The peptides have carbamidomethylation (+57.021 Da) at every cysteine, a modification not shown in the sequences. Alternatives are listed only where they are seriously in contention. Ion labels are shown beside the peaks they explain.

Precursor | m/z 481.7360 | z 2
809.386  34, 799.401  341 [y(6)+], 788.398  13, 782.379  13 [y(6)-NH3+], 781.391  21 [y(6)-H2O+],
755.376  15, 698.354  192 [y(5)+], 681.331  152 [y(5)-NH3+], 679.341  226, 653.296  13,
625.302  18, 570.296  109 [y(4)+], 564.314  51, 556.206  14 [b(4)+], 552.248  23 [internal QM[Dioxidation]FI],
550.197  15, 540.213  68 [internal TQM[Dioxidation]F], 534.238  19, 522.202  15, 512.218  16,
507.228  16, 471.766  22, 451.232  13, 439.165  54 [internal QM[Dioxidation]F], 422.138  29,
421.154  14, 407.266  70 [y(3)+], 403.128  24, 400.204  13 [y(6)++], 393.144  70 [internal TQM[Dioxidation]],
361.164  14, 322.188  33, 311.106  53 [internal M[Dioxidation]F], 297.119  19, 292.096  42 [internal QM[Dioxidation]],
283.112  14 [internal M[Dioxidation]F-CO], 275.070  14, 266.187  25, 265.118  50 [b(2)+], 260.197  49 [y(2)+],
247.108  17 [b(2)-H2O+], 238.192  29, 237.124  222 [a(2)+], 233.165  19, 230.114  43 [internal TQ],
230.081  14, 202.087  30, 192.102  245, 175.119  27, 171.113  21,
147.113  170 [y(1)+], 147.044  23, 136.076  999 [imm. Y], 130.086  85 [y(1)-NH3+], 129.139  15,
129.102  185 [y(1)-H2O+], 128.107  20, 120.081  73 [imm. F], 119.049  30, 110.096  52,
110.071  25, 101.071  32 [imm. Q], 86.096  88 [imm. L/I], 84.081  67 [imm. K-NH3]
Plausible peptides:
1) YTQM[Dioxidation]FIK (90%)
Formula: C44H67N9O13S
Calculated monoisotopic mass: 961.4579 Da
Mass error: -0.5 ppm
Observed mass: 961.457 Da
Order not shown by the fragments: none

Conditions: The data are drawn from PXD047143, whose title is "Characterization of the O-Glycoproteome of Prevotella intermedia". The sample comes from Prevotella intermedia ATCC 25611 = DSM 20706. Experimental condition: strain: ATCC 25611. Proteins were subjected to digestion with trypsin. The instrument in this experiment was Orbitrap Fusion Lumos.